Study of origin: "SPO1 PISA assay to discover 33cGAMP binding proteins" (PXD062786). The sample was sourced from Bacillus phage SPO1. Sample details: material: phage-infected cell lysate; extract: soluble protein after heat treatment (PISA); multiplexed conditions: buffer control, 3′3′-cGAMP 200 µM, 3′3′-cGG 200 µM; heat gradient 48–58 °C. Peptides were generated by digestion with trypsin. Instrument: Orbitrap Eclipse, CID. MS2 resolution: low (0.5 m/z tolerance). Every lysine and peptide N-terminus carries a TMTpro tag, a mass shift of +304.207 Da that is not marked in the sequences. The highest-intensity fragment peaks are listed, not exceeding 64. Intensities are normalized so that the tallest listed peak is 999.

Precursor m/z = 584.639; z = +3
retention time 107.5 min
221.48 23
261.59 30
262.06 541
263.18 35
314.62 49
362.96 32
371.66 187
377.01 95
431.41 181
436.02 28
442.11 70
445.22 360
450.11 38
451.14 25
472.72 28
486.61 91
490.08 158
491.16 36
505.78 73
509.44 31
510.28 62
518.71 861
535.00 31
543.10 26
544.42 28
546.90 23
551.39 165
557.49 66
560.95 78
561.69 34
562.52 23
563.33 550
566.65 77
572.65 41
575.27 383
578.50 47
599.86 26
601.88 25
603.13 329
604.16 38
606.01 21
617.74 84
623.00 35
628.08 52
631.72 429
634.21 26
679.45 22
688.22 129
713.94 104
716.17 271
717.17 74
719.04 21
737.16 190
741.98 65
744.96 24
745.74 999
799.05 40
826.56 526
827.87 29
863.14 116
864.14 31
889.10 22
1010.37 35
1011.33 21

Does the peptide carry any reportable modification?
Yes; oxidation on M6.

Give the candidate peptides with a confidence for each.
HGENFM(ox)ILLDSR [99%]

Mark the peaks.
262.06: y(2)
371.66: b(4) 2+
377.01: y(3)
442.11: b(1)
445.22: b(5) 2+
490.08: y(4)
491.16: y(4) 13C
505.78: y(8) 2+
518.71: b(6) 2+
575.27: b(7) 2+
603.13: y(5)
604.16: y(5) 13C
628.08: b(3)
631.72: b(8) 2+
688.22: b(9) 2+
716.17: y(6)
717.17: y(6) 13C
737.16: b(10)-NH3 2+ or b(10)-H2O 2+
745.74: b(10) 2+
863.14: y(7)
864.14: y(7) 13C
1010.37: y(8)
1011.33: y(8) 13C

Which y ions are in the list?
y2, y3, y4, y5, y6, y7 and y8.

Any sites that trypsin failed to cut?
Count: 0.

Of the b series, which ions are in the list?
b1, b3, b4, b5, b6, b7, b8, b9 and b10.